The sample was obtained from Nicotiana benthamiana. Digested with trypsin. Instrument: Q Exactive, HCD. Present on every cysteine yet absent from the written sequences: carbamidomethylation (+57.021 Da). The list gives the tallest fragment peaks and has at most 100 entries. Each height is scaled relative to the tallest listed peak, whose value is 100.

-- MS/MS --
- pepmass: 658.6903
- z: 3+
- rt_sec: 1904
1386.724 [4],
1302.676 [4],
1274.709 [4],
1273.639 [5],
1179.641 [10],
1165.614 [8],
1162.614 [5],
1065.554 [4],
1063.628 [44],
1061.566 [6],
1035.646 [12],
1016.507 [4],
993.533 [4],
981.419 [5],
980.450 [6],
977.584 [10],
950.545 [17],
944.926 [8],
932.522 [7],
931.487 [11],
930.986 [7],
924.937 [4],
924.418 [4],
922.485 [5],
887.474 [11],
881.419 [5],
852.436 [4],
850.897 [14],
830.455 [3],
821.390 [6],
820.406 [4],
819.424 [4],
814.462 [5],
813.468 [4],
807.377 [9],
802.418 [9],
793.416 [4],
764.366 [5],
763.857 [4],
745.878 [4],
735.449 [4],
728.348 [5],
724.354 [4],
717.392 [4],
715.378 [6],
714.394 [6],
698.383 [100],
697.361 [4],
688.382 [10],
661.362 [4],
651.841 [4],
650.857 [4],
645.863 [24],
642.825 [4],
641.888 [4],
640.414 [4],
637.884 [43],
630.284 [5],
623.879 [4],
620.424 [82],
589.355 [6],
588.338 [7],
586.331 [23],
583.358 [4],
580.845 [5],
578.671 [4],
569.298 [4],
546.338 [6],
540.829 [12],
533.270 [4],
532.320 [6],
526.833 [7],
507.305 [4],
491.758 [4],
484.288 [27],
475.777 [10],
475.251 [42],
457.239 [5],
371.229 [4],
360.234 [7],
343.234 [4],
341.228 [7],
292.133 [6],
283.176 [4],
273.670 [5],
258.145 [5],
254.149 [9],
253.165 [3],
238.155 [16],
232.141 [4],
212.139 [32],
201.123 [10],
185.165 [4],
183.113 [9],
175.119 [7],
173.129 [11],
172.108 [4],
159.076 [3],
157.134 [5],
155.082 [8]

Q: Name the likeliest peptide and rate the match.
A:
1. ISAVLSTHTAYELLPGSSK (very high)

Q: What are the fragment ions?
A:
| m/z | ion |
|---|---|
| 173.129 | a2 |
| 183.113 | b2-H2O |
| 201.123 | b2 |
| 254.149 | b3-H2O |
| 343.234 | a4 |
| 371.229 | b4 |
| 457.239 | y5-H2O |
| 475.251 | y5 |
| 588.338 | y6 |
| 642.825 | y12-H2O++ |
| 651.841 | y12++ |
| 745.878 | y14++ |
| 793.416 | y15-H2O++ |
| 802.418 | y15++ |
| 830.455 | y8 |
| 887.474 | y17++ |
| 922.485 | y18-NH3++ |
| 930.986 | y18++ |
| 931.487 | y18++ isotope |
| 993.533 | y9 |
| 1165.614 | y11 |
| 1273.639 | b12 |
| 1302.676 | y12 |
| 1386.724 | b13 |

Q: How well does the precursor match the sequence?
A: The calculated value is m/z 658.6896, and the resulting error is +1.1 ppm.

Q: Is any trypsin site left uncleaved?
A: The peptide contains none.